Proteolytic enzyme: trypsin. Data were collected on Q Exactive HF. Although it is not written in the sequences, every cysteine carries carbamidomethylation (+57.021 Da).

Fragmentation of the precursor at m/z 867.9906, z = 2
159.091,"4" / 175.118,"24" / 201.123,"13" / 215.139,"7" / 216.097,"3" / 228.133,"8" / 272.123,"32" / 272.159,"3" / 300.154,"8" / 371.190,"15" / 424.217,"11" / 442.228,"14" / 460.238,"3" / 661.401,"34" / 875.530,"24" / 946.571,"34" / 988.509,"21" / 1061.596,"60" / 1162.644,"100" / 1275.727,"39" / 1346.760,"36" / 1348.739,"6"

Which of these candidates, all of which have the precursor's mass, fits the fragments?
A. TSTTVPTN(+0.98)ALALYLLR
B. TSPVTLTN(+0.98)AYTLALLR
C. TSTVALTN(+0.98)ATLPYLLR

C: TSTVALTN(+0.98)ATLPYLLR. The b and y ions that match come to 1 for A, 1 for B and 9 for C.

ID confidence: 0.99
Fragment annotation: 175.118 (y1); 201.123 (int TV); 215.139 (int LT); 272.123 (b3-H2O); 272.159 (int TVA); 371.190 (b4-H2O); 442.228 (b5-H2O); 460.238 (b5); 661.401 (y5); 875.530 (y7); 946.571 (y8); 1061.596 (y9); 1162.644 (y10); 1275.727 (y11); 1346.760 (y12)